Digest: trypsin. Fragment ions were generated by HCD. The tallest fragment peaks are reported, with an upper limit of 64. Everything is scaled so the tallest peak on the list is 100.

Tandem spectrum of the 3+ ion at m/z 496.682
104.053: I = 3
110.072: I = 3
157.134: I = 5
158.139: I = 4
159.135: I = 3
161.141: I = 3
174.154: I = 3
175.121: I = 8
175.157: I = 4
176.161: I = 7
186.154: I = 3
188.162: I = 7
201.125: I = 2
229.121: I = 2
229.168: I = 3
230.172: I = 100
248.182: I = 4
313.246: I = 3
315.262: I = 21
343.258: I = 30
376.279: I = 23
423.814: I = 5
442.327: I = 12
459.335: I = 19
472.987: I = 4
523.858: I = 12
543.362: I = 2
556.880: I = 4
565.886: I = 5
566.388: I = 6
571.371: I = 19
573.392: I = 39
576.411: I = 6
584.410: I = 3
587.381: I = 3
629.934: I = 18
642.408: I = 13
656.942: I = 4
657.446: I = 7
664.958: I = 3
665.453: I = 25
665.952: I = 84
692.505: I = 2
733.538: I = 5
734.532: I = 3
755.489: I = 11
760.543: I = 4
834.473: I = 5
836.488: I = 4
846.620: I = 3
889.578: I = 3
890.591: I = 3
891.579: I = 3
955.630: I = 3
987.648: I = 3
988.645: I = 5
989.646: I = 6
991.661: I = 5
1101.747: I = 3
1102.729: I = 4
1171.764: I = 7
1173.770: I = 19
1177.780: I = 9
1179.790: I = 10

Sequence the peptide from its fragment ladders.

The precursor ion at m/z 496.682 carries charge 3+, so its neutral mass is 1487.024 Da.

The y-ion series, read from the C-terminus, with a start of 19.018 (water plus a proton):
y1 376.279: +357.261 = K(+229.16)
y2 733.538: +357.259 = K(+229.16)
y3 846.620: +113.082 = L/I
Last y -> MH+ (whole peptide): 641.41 = a stretch of undetermined residues

b ions: N-terminus first, starting mass one proton (1.007):
b1 343.258: +342.251 = L/I with the terminal +229.16
b2 442.327: +99.069 = V
b3 571.371: +129.044 = E
b4 642.408: +71.037 = A
b5 755.489: +113.081 = L/I
End of the b ladder to MH+ - H2O: 714.53 = tentatively K(+229.16) + K(+229.16)

The peptide assignment is (+229.16)-IVEAIK(+229.16)K(+229.16), for which the calculated mass is 1487.006 Da. The mass differences alone cannot distinguish L from I.

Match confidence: 0.99
Peaks accounted for: 230.172: cleaved tag, 315.262: a1, 343.258: b1, 376.279: y1, 423.814: y3²⁺, 442.327: b2, 459.335: y4²⁺, 523.858: y5²⁺, 556.880: b6²⁺, 571.371: b3, 573.392: y6²⁺, 642.408: b4, 733.538: y2, 755.489: b5, 846.620: y3